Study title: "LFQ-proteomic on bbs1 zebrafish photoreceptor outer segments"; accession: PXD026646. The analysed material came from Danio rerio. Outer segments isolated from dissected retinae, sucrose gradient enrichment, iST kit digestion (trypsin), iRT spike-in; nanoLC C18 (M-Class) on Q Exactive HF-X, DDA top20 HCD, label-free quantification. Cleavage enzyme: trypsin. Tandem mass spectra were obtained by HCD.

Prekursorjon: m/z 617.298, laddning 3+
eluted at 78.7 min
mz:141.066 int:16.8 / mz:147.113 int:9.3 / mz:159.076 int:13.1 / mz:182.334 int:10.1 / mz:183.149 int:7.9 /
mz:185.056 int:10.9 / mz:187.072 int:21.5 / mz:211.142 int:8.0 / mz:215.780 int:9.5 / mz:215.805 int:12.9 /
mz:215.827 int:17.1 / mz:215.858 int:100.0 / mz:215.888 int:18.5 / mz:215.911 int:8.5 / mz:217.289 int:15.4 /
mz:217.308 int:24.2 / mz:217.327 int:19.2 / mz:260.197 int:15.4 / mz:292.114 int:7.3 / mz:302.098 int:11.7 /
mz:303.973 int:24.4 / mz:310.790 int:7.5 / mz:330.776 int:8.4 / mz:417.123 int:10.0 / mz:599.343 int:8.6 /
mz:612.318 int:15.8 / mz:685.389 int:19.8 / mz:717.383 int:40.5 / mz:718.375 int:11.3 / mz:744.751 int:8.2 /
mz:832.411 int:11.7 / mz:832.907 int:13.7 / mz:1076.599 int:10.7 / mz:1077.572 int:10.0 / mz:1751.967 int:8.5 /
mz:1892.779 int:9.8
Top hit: ADDDPIM(ox)GFHQSFILK (confidence 0.90)
Modifications: oxidation on M7
Bonds covered: 7 of 15
Precursor neutral mass: 1848.872 Da
Peaks accounted for:
717.38,y12^2+
187.07,b2
685.39,y12-CH4SO^2+
612.32,y10^2+
260.20,y2
832.91,y14^2+ isotope
159.08,a2
302.10,b3
832.41,y14^2+
1076.60,y9
417.12,b4
147.11,y1